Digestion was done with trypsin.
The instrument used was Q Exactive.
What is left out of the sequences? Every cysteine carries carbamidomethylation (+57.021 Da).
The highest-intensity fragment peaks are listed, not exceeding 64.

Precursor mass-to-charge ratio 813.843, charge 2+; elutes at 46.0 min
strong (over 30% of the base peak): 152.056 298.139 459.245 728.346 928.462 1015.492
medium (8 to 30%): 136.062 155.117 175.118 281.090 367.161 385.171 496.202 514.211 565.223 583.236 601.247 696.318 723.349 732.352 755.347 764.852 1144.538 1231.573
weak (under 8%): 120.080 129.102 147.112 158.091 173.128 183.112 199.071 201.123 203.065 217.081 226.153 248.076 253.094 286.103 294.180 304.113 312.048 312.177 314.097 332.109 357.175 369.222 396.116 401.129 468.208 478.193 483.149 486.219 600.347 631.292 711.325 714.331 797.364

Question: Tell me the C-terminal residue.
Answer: R (arginine).

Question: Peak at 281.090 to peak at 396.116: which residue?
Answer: The residue matching the gap of 115.026 is aspartate (D), residue mass 115.027.

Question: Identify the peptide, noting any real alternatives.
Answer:
#1 S[+79.9663]LDSESISPGDFHR - high, 99%

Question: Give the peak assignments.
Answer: y1 +R = 175.118; y2 +H = 312.177; y3 +F = 459.245; y5 +GD = 631.292; y6 +P = 728.346; y8 +IS = 928.462; y9 +S = 1015.492; y10 +E = 1144.538; y11 +S = 1231.573; b2 +S[+79.9663]L = 281.090; b3 +D = 396.116; b4 +S = 483.149; y1-NH3 = 158.091; y6-NH3 = 711.325; y7-H2O = 797.364; b2-H3PO4 = 183.112; b3-H3PO4 = 298.139; b4-H3PO4 = 385.171; b5-H3PO4 = 514.211; b6-H3PO4 = 601.247; b7-H3PO4 = 714.331; a2 = 253.094; p-H3PO4++ = 764.852; SI-CO internal = 173.128; SE-H2O internal = 199.071; SI internal = 201.123; DS internal = 203.065; SE internal = 217.081; SES-H2O internal = 286.103; SES internal = 304.113; DSE-H2O internal = 314.097; DSE internal = 332.109; Imm-F = 120.080

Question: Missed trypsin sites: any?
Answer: None were missed.

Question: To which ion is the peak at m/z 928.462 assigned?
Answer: m/z 928.462: y8, the last 8 residues (ISPGDFHR), charge 1+.

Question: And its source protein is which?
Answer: Rho GTPase-activating protein 29 (Arhgap29, Q8CGF1), residues 554 to 567.